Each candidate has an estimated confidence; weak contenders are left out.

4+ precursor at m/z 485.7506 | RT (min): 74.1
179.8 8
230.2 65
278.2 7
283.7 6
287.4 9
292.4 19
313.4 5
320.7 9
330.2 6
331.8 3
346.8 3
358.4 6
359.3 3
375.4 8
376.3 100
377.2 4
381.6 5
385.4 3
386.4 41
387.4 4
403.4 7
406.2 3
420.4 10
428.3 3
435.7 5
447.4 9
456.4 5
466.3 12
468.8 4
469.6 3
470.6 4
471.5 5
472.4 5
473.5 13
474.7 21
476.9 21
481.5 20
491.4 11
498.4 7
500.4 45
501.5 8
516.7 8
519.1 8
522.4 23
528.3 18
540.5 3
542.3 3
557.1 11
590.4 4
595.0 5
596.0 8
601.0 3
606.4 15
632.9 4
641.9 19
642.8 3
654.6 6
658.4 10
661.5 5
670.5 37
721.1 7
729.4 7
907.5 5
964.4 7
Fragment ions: 376.3: y1 +K[TMT6plex], 528.3: y6(2+), 557.1: y7(2+) +G, 606.4: y8(2+) +V, 641.9: y9(2+) +A, 670.5: y10(2+) +G, 721.1: y11(2+) +T, 287.4: b1 +[TMT6plex]-G, 386.4: b2 +V, 500.4: b3 +N, 658.4: b5 +TG, 729.4: b6 +A, 481.5: prec-18(4+), 377.2: y1 M+1, 387.4: b2 M+1, 501.5: b3 M+1
Top candidate: [TMT6plex]-GVNTGAVGSYIYDK[TMT6plex] with a calcium ion in place of two protons (+37.947 Da); the site is not settled - 0.90
Source protein: Cysteine-rich protein 2 (Crip2, Q9DCT8)
Position in protein: 187-200

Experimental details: The analysed material came from Mus musculus. Sample conditions: strain: Diversity Outbred; material: heart; mixed in run: 10 mice of ages 6, 12 and 18 months, both sexes. Protease: trypsin. Data were collected with CID fragmentation on Orbitrap Fusion. Fragment masses are of low resolution, good to about 0.5 m/z.